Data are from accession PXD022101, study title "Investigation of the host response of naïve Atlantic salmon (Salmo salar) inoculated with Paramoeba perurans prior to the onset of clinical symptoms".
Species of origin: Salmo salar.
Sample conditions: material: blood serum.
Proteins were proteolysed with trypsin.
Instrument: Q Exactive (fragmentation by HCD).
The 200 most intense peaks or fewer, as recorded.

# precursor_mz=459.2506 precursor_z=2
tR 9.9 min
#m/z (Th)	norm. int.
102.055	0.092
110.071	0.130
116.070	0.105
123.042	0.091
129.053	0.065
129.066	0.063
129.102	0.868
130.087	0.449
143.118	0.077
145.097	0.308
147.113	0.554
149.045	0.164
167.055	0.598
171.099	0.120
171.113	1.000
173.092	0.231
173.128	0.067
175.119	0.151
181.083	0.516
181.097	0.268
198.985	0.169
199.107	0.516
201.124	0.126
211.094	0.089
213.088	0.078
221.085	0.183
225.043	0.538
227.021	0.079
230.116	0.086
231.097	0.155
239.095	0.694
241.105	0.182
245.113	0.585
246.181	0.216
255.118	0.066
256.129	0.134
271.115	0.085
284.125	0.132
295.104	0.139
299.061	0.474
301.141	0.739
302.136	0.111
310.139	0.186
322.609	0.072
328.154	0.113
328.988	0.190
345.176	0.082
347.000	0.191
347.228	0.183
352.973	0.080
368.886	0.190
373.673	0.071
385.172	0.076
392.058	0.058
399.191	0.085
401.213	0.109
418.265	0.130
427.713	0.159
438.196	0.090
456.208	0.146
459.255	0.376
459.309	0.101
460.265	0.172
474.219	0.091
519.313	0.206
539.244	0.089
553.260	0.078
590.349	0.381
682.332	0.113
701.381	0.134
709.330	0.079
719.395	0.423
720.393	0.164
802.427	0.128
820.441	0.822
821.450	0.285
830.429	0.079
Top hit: PTEATATVK, probability 99%
PTMs: none; Formula: C39H68N10O15; Precursor error: +0.1 ppm; Explained intensity: 44%
Annotated peaks: Imm-E at 102.055, y1-H2O at 129.102, y1-NH3 at 130.087, y1 at 147.113, a2 at 171.113, b2-H2O at 181.097, b2 at 199.107, y4-NH3++ at 201.124, y2 at 246.181, int. TEA-H2O at 284.125, int. TEA at 302.136, b3-H2O at 310.139, b3 at 328.154, int. ATAT at 345.176, y3 at 347.228, b4 at 399.191, y4 at 418.265, y5 at 519.313, b6-H2O at 553.260, y6 at 590.349, y7-H2O at 701.381, y7 at 719.395, y7 isotope at 720.393, y8-H2O at 802.427, y8 at 820.441, y8 isotope at 821.450